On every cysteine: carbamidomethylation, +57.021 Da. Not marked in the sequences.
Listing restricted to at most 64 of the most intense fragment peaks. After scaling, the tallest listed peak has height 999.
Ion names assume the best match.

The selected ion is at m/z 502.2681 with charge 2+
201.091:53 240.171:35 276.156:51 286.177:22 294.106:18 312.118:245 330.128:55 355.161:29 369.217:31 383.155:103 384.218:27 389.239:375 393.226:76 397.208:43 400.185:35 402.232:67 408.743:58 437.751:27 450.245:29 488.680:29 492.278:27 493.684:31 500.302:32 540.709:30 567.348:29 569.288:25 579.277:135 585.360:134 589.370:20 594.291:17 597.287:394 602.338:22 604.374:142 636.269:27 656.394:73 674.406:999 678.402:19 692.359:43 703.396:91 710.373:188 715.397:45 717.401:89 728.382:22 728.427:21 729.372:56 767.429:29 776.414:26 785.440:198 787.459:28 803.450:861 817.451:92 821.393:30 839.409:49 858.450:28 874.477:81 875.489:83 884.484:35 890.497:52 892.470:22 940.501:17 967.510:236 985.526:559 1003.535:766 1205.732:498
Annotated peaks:
mz,ion
674.406,y5
803.450,y6
1003.535,parent
597.287,b5-H2O
389.239,y3
312.118,b3-H2O
785.440,y6-H2O
710.373,b6-H2O
585.360,y4-H2O
383.155,b4-H2O
875.489,y7 isotope
874.477,y7
393.226,y6-H2O 2+
656.394,y5-H2O
402.232,y6 2+
330.128,b3
276.156,y2
839.409,b7-H2O
437.751,y7 2+
286.177,internal-AK(hib)
728.382,b6
Best match: EAEAK(hib)LEK
Est. probability: 90%
Not ruled out: nothing close
Monoisotopic mass: 1002.5233 Da; Explained intensity: 62%; Bonds covered: 5 of 7; Observed mass: 1002.522 Da

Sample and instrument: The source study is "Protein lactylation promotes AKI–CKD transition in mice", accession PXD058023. Organism(s): Mus musculus. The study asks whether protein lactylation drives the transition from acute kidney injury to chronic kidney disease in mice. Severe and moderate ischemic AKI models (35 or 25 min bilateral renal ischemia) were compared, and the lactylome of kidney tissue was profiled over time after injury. Recorded for this sample: material: kidney. Proteins were proteolysed with trypsin. Measured on timsTOF Pro. Where isotope peaks gave a fragment's charge, it was converted to its singly charged m/z.